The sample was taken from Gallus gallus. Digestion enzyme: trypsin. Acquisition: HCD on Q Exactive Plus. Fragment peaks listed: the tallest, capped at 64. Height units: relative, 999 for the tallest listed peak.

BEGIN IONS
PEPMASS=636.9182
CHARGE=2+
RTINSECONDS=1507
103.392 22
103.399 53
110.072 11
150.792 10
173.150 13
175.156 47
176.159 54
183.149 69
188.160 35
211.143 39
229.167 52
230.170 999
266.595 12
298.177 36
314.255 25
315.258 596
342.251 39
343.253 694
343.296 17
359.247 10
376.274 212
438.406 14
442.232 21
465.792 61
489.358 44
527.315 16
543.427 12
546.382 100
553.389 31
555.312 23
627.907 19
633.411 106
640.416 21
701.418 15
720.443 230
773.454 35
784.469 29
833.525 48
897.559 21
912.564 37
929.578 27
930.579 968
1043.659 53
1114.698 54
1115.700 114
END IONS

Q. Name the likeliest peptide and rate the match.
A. [TMT6plex]-IPLSSGIK[TMT6plex] - 99%

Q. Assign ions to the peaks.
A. 230.17 whole tag, 930.58 y7, 343.25 b1, 315.26 a1, 720.44 y5, 376.27 y1, 633.41 y4, 546.38 y3, 183.15 internal-PL-CO, 465.79 y7++, 833.53 y6, 489.36 y2, 211.14 internal-PL, 912.56 y7-H2O, 298.18 internal-PLS, 553.39 b3, 784.47 b6, 555.31 internal-PLSSGI, 640.42 b4, 897.56 b7, 627.91 parent-H2O++, 359.25 y1-NH3

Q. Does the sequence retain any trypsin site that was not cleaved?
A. The peptide contains none.

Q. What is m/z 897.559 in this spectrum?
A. The ion b7 gives the peak at m/z 897.559; it corresponds to the first 7 residues (IPLSSGI), charge 1+.

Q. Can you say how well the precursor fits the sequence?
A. Since the calculated m/z is 636.9182, the error works out to 0.0 ppm.

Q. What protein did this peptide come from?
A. Sarcoplasmic/endoplasmic reticulum calcium ATPase 2 (ATP2A2, Q03669), residues 534 to 541.